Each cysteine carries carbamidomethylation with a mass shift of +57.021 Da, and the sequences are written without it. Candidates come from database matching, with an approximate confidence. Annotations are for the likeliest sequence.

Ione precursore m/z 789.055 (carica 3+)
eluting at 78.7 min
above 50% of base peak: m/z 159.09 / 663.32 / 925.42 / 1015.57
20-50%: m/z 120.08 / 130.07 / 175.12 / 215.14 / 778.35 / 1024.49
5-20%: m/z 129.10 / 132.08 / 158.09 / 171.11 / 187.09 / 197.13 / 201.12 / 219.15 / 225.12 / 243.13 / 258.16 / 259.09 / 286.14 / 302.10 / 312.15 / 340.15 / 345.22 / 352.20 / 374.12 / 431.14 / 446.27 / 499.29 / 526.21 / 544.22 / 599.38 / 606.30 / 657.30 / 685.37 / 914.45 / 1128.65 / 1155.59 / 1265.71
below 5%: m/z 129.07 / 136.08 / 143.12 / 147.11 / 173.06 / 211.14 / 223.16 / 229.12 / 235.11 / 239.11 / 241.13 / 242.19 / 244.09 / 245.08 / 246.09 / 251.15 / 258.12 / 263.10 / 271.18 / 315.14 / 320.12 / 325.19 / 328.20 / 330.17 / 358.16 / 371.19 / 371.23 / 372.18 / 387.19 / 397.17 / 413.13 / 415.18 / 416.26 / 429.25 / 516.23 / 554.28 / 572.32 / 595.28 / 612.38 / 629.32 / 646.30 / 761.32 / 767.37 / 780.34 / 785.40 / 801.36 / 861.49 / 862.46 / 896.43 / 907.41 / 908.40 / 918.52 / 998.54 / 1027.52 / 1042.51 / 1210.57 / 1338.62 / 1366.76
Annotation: 175.12 [y1]; 345.22 [y3]; 446.27 [y4]; 606.30 [y5]; 663.32 [y6]; 778.35 [y7]; 925.42 [y8]; 1024.49 [y9]; 1210.57 [y10]; 1338.62 [y12]; 171.11 [b2]; 286.14 [b3]; 415.18 [b4]; 544.22 [b5]; 785.40 [b7]; 914.45 [b8]; 1027.52 [b9]; 1155.59 [b11]; 158.09 [y1-NH3]; 271.18 [y2-NH3]; 328.20 [y3-NH3]; 429.25 [y4-NH3]; 646.30 [y6-NH3]; 761.32 [y7-NH3]; 907.41 [y8-H2O]; 397.17 [b4-H2O]; 526.21 [b5-H2O]; 896.43 [b8-H2O]; 143.12 [a2]; 387.19 [a4]; 516.23 [a5]; 129.07 [GA internal]; 173.06 [GD internal]; 215.14 [EI-CO internal]; 225.12 [EI-H2O internal]; 235.11 [FD-CO internal]; 242.19 [IK internal]; 243.13 [EI internal]; 245.08 [DE internal]; 258.12 [AW internal]; 259.09 [EE internal]; 263.10 [FD internal]; 302.10 [GDE internal]; 315.14 [GAW internal]; 320.12 [FDG internal]; 371.19 [EIGA internal]; 371.23 [EIK internal]; 372.18 [EEI internal]; 374.12 [DEE internal]; 431.14 [GDEE internal]; 120.08 [immonium F]; 159.09 [immonium W]
Best match: IGDEEIKEIGAWVFDGCTGLR, secure
Mods: only the fixed ones; Chemical formula: C104H161N27O34S; Theoretical neutral mass: 2364.1420 Da; Intensity explained: 65%; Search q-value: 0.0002; Protein: Surface antigen BspA, putative (TDE_2258, Q73KG0); Protein positions: 90-110; Organism: Treponema denticola; Order not fixed by the main ion series: I1-G2, I6-K7, G10-A11, G19-L20

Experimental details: The sample was sourced from Treponema denticola ATCC 35405. Experimental condition: strain: ATCC 35405. Enzyme used for proteolysis: trypsin. Note that the instrument was Q Exactive.